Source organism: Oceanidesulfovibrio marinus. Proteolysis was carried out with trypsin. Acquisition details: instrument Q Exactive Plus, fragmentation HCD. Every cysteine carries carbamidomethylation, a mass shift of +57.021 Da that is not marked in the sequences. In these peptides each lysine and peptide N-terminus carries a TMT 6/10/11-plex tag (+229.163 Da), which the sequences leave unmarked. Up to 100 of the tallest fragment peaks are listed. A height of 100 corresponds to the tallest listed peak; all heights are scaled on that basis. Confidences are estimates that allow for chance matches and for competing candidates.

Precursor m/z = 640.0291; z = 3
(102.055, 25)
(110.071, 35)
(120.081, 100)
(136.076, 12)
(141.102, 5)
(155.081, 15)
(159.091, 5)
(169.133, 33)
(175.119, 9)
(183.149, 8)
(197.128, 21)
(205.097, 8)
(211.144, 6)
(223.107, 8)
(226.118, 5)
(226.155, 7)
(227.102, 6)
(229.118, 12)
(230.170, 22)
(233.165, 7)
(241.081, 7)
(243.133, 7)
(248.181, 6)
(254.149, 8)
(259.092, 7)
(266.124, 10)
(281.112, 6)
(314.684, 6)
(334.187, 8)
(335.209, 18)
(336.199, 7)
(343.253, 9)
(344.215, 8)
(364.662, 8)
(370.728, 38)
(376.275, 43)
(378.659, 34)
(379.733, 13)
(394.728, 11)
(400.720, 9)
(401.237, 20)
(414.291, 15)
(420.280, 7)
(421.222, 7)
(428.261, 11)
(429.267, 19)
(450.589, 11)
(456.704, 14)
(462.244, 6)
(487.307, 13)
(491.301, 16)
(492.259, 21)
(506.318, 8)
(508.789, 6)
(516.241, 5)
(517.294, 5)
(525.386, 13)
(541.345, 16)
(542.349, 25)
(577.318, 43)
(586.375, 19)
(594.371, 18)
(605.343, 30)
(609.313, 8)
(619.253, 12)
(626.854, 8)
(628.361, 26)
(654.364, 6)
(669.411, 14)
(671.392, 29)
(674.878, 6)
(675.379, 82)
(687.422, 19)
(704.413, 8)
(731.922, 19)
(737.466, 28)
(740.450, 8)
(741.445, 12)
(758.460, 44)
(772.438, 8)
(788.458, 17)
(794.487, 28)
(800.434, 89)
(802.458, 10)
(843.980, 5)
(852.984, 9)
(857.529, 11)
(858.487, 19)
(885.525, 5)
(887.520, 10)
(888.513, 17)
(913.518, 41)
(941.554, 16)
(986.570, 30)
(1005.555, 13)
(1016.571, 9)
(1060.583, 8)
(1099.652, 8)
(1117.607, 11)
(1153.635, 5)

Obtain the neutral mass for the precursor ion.
1917.065 Da [(m/z − 1.00728) × 3].

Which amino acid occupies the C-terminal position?
Arginine, i.e. R.

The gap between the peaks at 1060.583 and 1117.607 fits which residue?
The spacing of 57.024 matches glycine (G), whose residue mass is 57.021.

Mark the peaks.
* 175.119 = y1 +R
* 421.222 = y3 +VM[+15.9949]
* 492.259 = y4 +A
* 605.343 = y5 +L
* 704.413 = y6 +V
* 401.237 = y7^2 +P
* 858.487 = y8 +G
* 1005.555 = y9 +F
* 343.253 = b1 +I
* 414.291 = b2 +A
* 542.349 = b3 +Q
* 671.392 = b4 +E
* 800.434 = b5 +E
* 913.518 = b6 +I
* 1060.583 = b7 +F
* 1117.607 = b8 +G
* 428.261 = y4-CH4SO
* 541.345 = y5-CH4SO
* 737.466 = y7-CH4SO
* 794.487 = y8-CH4SO
* 941.554 = y9-CH4SO
* 654.364 = b4-NH3
* 772.438 = a5
* 885.525 = a6
* 254.149 = internal GPV
* 102.055 = immonium E
* 120.081 = immonium F
* 230.170 = intact tag

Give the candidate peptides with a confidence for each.
  IAQEEIFGPVLAVM[+15.9949]R	secure